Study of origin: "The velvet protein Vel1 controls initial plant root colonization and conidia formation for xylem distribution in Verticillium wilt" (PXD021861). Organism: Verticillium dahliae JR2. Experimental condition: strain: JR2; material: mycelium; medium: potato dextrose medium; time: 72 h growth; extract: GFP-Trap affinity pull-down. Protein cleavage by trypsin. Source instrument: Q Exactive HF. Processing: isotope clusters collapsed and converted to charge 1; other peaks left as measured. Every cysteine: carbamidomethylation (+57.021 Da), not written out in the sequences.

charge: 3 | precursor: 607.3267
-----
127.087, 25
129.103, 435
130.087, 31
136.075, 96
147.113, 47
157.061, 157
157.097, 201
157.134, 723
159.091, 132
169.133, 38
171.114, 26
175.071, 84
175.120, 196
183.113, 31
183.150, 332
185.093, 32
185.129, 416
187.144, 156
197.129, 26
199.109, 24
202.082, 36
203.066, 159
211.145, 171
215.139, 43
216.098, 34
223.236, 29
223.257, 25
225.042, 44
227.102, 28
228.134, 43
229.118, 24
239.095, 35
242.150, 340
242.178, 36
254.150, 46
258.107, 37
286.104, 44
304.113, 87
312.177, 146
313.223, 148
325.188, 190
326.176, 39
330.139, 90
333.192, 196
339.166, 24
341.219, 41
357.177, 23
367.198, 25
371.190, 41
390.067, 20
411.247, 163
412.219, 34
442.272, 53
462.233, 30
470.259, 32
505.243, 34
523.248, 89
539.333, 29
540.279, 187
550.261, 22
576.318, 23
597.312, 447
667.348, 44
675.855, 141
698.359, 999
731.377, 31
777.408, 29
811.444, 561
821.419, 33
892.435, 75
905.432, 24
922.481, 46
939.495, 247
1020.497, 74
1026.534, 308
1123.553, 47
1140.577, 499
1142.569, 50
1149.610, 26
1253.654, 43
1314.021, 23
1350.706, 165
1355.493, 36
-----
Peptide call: ALGVEPINSQITGEVHR [near certain]
Share of listed intensity explained: 78%
Protein: D-lactate dehydratase (BJF96_g186, A0A2J8DST8)
Protein positions: 246-262
Measured neutral mass: 1818.958 Da
Fragment matches: 698.36 [y6], 157.13 [a2], 811.44 [y7], 1140.58 [y10], 597.31 [y5], 129.10 [internal GV-28], 185.13 [b2], 242.15 [b3], 183.15 [internal PI-28], 1026.53 [y9], 939.50 [y8], 157.10 [internal GV], 175.12 [y1], 325.19 [internal PIN], 540.28 [internal PINSQ], 211.15 [internal PI], 1350.71 [y12], 411.25 [y3], 187.14 [internal IT-28], 313.22 [a4], 312.18 [y2], 675.86 [y12^2], 330.14 [internal NSQ], 1123.55 [y10-17], 922.48 [y8-17], 667.35 [y12-17^2], 228.13 [internal IN], 1253.65 [y11], 215.14 [internal IT], 341.22 [b4], 202.08 [internal NS], 216.10 [internal SQ], 412.22 [internal PINS], 470.26 [b5], 731.38 [y13-18^2], 777.41 [b8-17], 227.10 [internal EP], 171.11 [internal LG], 197.13 [internal IT-18], 229.12 [internal VE], 199.11 [internal EP-28]